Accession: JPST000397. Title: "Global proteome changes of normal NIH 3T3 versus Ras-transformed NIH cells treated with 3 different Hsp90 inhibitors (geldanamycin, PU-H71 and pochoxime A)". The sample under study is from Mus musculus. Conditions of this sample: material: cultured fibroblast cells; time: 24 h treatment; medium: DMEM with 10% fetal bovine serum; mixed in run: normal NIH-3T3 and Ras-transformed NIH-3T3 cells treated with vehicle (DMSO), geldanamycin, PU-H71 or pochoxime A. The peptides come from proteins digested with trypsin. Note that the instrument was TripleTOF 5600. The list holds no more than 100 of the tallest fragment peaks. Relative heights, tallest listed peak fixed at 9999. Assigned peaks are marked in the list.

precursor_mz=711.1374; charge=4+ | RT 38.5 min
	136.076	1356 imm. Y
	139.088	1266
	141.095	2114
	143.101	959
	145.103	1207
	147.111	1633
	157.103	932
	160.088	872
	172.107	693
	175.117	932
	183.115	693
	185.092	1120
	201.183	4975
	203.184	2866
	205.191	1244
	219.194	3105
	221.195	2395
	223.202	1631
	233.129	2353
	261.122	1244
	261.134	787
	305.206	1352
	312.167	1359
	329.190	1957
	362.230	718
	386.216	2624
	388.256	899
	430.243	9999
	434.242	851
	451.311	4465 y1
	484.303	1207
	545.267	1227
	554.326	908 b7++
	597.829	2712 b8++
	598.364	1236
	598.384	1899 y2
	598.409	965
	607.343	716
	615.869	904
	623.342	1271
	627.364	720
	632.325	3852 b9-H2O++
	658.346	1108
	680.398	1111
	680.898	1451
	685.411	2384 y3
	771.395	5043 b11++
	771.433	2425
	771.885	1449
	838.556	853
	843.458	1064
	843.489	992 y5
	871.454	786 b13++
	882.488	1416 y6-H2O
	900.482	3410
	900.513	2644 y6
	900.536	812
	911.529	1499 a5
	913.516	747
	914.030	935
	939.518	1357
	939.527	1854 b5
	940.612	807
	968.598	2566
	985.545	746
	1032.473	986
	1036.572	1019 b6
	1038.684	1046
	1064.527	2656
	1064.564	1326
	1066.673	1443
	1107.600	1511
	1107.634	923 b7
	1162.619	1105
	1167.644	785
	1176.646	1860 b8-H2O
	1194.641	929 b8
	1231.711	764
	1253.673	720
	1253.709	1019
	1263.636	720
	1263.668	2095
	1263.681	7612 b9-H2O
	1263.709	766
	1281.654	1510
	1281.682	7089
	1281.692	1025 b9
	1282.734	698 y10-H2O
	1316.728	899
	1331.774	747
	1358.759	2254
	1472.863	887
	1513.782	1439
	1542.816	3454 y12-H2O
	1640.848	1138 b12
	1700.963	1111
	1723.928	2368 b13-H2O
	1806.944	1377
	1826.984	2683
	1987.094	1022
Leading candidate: (itraq8)-FRPSFPASSPYVTTVGGTSFK(itraq8) (0.99)
PTMs: an iTRAQ 8-plex tag on the N-terminus and an iTRAQ 8-plex tag on K21
Formula: C118[13C]14H201N31[15N]2O36
Calculated monoisotopic mass: 2840.5322 Da
Mass error: -4.1 ppm
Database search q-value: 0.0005
Neutral mass: 2840.520 Da
Order taken from the database: F1-F5, P10-Y11, T14-V15, G17-T18